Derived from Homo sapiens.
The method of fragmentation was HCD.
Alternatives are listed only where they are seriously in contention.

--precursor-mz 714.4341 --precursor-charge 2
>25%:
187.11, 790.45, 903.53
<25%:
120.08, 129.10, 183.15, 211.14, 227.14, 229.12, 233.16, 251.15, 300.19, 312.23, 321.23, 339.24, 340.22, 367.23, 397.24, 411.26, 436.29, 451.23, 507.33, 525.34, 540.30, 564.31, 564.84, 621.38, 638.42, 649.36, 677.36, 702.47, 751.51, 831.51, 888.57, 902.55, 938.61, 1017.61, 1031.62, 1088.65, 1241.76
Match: [Acetyl]-ALLAEHLLKPLPA
Estimated probability: 99%
Next best: none
Modifications: acetylation on the N-terminus | Molecular formula: C68H114N16O17 | Calculated mass: 1426.8548 Da | Share of listed intensity explained: 92% | Protein: Glycolipid transfer protein (GLTP, Q9NZD2) | Organism: Homo sapiens | Neutral mass: 1426.854 Da | Order not shown by the fragments: A1-L2, P12-A13
What each peak is: int PL-CO = 183.15, y2 = 187.11, int PL = 211.14, b2 = 227.14, int HL = 251.15, y3 = 300.19, a3 = 312.23, int LKP = 339.24, b3 = 340.22, y4 = 397.24, b4 = 411.26, int KPLP = 436.29, int LAEH = 451.23, y5 = 525.34, b5 = 540.30, b10 2+ = 564.84, b11 2+ = 621.38, y6 = 638.42, a6 = 649.36, b6 = 677.36, y7 = 751.51, b7 = 790.45, y8 = 888.57, b8 = 903.53, y9 = 1017.61, b9 = 1031.62, y10 = 1088.65, b11 = 1241.76